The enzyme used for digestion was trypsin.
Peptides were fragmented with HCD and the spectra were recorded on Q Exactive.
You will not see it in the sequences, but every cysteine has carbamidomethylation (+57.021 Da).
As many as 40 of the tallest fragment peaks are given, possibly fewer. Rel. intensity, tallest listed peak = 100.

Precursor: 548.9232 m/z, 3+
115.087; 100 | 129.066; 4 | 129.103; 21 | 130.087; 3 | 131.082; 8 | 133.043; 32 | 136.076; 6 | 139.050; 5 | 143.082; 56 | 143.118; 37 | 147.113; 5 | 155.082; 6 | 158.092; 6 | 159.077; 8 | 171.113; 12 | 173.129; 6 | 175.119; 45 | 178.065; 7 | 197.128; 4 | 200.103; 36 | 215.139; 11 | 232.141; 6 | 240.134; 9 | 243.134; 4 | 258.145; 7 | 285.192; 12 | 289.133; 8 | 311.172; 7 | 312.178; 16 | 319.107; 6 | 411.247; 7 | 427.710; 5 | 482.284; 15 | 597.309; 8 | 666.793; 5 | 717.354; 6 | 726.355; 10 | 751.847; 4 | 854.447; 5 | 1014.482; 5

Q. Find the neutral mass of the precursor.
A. Mass (neutral) 1643.748 Da, computed as (m/z − 1.00728) × 3.

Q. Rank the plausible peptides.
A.
1. AAGLSACCKEDAVHR (99%)

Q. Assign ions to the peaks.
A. a2 = 115.087; AG internal = 129.066; SA-CO internal = 131.082; immonium C(cam) = 133.043; b2 = 143.082; GL-CO internal = 143.118; y1-NH3 = 158.092; SA internal = 159.077; GL internal = 171.113; y1 = 175.119; b3 = 200.103; KE-H2O internal = 240.134; KE internal = 258.145; CK internal = 289.133; y2 = 312.178; SAC internal = 319.107; y3 = 411.247; y4 = 482.284; y5 = 597.309; y11^2 = 666.793; y6 = 726.355; y13^2 = 751.847; y7 = 854.447; y8 = 1014.482

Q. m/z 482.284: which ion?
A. The ion y4 gives the peak at m/z 482.284; it corresponds to the last 4 residues (AVHR), charge 1+.